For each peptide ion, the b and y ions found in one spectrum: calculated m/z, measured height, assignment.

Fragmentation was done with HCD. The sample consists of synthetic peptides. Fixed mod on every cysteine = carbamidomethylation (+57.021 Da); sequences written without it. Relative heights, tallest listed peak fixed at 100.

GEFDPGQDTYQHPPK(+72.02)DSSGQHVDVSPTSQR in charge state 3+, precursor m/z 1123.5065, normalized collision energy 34
[175.119,9] y1
[187.071,18] b2
[303.178,2] y2
[334.140,6] b3
[390.210,3] y3
[449.167,6] b4
[546.219,2] b5
[563.286,14] y10^2
[588.310,18] y5
[675.342,31] y6
[731.299,3] b7
[742.858,9] y14^2
[774.410,41] y7
[800.372,2] y15^2
[889.437,53] y8
[948.956,17] y17^2
[988.506,36] y9
[997.482,100] y18^2
[1066.012,10] y19^2
[1110.438,3] b10
[1125.565,17] y10
[1238.496,2] b11
[1253.623,4] y11
[1262.097,8] y22^2
[1310.645,4] y12
[1319.610,8] y23^2
[1347.589,3] b24^2
[1375.555,8] b12
[1397.677,3] y13
[1460.676,14] y26^2
[1484.709,12] y14
[1599.736,3] y15
[1993.957,5] y18

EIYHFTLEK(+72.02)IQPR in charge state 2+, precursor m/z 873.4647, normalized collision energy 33
[175.119,9] y1
[243.134,11] b2
[272.172,17] y2
[400.230,8] y3
[406.197,1] b3
[513.314,6] y4
[543.256,17] b4
[670.870,26] y10^2
[690.325,9] b5
[713.430,16] y5
[752.401,8] y11^2
[791.372,5] b6
[842.473,20] y6
[904.456,1] b7
[955.557,27] y7
[1033.499,4] b8
[1056.605,80] y8
[1203.673,100] y9
[1233.615,4] b9
[1340.732,21] y10
[1346.699,3] b10
[1474.758,1] b11
[1503.795,8] y11

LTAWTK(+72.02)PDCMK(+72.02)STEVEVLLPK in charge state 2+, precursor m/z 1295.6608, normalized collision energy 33
[147.113,28] y1
[215.139,16] b2
[244.166,100] y2
[286.176,17] b3
[357.250,28] y3
[470.334,10] y4
[472.255,16] b4
[569.402,16] y5
[573.303,14] b5
[773.419,23] b6
[1114.635,22] y10